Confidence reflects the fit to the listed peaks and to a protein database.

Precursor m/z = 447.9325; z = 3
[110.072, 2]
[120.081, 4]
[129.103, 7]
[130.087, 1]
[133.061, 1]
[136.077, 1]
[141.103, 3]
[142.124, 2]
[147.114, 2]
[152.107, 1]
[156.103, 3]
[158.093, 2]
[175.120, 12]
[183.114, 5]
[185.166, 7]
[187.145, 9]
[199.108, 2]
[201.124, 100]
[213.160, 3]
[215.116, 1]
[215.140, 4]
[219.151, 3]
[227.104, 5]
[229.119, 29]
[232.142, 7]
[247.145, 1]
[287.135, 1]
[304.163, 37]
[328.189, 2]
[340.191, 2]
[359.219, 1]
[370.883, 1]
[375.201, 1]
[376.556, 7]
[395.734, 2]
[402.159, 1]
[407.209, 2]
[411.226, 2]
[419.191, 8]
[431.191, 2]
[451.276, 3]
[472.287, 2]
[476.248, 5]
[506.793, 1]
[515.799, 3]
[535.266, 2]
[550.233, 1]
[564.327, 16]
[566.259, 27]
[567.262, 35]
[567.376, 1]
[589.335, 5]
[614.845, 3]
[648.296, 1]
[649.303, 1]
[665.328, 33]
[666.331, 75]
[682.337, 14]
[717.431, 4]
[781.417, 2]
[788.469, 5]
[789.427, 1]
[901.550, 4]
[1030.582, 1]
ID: ITPELAKLTAER
Confidence: almost certain
Mods: none; Elemental formula: C59H104N16O19; Monoisotopic mass: 1340.7664 Da; Precursor mass error: +6.9 ppm; Bond coverage: 11 of 11; Protein's organism: Acididesulfobacillus acetoxydans; Neutral mass: 1340.776 Da
Annotation: 175.12 y_1; 304.16 y_2; 375.20 y_3; 476.25 y_4; 589.34 y_5; 717.43 y_6; 359.22 y_6^2; 788.47 y_7; 901.55 y_8; 451.28 y_8^2; 1030.58 y_9; 515.80 y_9^2; 564.33 y_10^2; 376.56 y_10^3; 614.85 y_11^2; 215.14 b_2; 158.09 y_1-NH3; 287.14 y_2-NH3; 506.79 y_9-H2O^2; 187.15 a_2; 340.19 int. PEL; 411.23 int. PELA
Probably mixed in: DIVFDER [z=2] - 229.12 b_2; 328.19 b_3; 419.19 y_3; 566.26 y_4; 665.33 y_5

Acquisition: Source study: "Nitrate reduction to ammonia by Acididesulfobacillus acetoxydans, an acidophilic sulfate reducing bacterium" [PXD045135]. The sample derives from Acididesulfobacillus acetoxydans. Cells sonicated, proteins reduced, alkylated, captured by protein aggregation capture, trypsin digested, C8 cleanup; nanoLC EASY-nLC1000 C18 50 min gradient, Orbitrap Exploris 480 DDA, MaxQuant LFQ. Digestion: trypsin. Spectra were recorded on Orbitrap Exploris 480 using HCD fragmentation.